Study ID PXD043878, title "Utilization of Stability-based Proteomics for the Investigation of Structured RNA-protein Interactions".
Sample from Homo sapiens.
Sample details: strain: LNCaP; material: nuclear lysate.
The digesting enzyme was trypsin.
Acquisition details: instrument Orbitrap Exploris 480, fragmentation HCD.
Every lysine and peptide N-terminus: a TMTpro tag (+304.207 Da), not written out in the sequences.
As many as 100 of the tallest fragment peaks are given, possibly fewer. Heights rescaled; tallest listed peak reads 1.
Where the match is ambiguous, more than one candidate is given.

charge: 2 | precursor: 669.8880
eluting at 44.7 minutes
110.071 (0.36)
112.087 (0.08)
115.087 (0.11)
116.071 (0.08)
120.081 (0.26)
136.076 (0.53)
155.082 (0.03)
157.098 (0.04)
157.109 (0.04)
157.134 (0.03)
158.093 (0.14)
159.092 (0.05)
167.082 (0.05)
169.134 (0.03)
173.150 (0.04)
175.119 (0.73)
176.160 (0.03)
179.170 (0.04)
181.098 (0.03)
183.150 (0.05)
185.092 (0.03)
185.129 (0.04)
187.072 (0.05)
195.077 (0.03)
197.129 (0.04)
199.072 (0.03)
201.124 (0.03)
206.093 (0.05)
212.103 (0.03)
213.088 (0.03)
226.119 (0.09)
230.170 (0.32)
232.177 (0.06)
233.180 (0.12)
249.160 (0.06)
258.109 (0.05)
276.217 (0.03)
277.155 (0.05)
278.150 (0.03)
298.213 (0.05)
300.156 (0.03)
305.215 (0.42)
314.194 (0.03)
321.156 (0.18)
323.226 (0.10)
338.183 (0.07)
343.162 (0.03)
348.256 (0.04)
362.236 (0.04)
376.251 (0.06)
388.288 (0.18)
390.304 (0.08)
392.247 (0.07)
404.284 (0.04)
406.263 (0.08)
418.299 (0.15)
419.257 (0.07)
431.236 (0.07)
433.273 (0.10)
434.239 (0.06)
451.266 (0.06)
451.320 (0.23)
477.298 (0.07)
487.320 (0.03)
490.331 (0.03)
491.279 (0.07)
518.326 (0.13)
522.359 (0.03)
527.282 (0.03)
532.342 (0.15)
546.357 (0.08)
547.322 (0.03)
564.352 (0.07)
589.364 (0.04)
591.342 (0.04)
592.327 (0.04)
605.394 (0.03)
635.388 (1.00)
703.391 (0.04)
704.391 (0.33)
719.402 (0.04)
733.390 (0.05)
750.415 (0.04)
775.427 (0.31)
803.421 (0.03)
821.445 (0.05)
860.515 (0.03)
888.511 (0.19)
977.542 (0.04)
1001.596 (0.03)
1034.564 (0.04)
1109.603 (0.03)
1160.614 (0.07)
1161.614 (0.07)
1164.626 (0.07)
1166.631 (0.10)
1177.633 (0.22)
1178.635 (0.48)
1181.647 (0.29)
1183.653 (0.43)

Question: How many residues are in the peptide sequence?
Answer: 10 residues.

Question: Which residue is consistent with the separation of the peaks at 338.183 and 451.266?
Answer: With a residue mass of 113.084, leucine or isoleucine (L/I) matches the gap of 113.083.

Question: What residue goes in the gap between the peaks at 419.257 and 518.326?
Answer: The match is valine (V): gap 99.069, residue mass 99.068.

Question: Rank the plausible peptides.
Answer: GGVADALLYR (confidence 0.99)

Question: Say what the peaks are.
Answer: 175.119 y1 +R, 338.183 y2 +Y, 451.266 y3 +L, 564.352 y4 +L, 635.388 y5 +A, 750.415 y6 +D, 821.445 y7 +A, 977.542 y9 +GV, 362.236 b1 +G, 419.257 b2 +G, 518.326 b3 +V, 589.364 b4 +A, 704.391 b5 +D, 775.427 b6 +A, 888.511 b7 +L, 1001.596 b8 +L, 157.109 y1-H2O, 158.093 y1-NH3, 321.156 y2-NH3, 434.239 y3-NH3, 547.322 y4-NH3, 733.390 y6-NH3, 490.331 a3, 860.515 a7, 258.109 int(ADA), 298.213 int(ALL), 300.156 int(DAL), 343.162 int(GVAD), 112.087 imm(R-NH3), 136.076 imm(Y), 305.215 whole tag

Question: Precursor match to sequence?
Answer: A theoretical m/z of 669.8887 puts the error at -1.0 ppm.

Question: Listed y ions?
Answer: y1, y2, y3, y4, y5, y6, y7 and y9.

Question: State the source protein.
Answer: Cytochrome c oxidase subunit 7A2, mitochondrial (COX7A2, P14406), residues 47 to 56.